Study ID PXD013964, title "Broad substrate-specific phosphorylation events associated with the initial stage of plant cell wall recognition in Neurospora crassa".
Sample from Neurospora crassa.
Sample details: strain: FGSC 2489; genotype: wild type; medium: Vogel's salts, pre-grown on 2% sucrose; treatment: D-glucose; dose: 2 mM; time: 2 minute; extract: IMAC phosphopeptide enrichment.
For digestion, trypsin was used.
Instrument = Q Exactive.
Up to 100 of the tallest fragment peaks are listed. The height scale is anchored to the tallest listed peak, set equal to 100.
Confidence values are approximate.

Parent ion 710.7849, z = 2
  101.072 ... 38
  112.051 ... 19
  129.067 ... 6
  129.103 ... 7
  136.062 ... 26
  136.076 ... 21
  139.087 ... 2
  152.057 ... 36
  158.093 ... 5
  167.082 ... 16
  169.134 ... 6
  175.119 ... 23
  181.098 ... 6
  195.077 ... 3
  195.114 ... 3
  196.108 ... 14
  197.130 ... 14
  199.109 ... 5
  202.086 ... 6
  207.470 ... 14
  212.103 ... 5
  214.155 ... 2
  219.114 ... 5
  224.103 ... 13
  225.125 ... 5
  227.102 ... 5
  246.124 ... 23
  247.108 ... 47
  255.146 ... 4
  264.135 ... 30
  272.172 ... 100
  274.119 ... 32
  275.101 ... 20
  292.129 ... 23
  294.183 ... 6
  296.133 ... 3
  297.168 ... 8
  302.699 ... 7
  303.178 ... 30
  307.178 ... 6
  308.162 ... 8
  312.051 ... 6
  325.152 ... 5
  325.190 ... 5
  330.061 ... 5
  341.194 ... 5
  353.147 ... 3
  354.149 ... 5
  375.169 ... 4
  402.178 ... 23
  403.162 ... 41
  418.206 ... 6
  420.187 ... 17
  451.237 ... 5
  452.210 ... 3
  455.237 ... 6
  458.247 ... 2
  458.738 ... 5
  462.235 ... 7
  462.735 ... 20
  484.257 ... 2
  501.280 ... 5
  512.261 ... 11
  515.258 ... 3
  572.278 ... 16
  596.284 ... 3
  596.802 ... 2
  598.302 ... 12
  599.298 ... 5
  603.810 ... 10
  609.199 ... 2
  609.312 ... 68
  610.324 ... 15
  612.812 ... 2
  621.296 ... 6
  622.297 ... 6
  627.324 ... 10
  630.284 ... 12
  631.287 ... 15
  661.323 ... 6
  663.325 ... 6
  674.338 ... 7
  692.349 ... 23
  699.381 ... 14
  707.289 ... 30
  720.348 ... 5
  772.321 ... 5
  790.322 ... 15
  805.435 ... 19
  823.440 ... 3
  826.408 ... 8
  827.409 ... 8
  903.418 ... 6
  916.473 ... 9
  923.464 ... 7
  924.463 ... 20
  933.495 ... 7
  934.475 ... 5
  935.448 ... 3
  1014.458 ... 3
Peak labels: y1 at 175.119, y2 at 272.172, y6 at 707.289, y6 2+ at 354.149, b2 at 292.129, b3 at 420.187, y1-NH3 at 158.093, y2-NH3 at 255.146, y3-H3PO4 at 341.194, y4-H3PO4 at 455.237, y5-H3PO4 at 512.261, y6-H3PO4 at 609.312, y7-H3PO4 at 790.322, y8-H3PO4 at 903.418, y8-H3PO4 2+ at 452.210, b2-H2O at 274.119, b2-NH3 at 275.101, b3-H2O at 402.178, b3-NH3 at 403.162, b4-H2O at 515.258, a1 at 101.072, a2 at 264.135, imm. Y at 136.076
Rank 1: QYQIT(+79.97)PGNS(+79.97)PR
P(correct): 99%
Mods: phosphorylation on T5 and phosphorylation on S9
Chemical formula: C54H87N17O24P2
Monoisotopic mass: 1419.5585 Da
Precursor mass error: -2.3 ppm
Cleavages seen: 5 of 10
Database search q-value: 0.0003
Source protein: Uncharacterized protein (NCU08006, Q7SAN5)
Position in protein: 366-376
Neutral mass: 1419.555 Da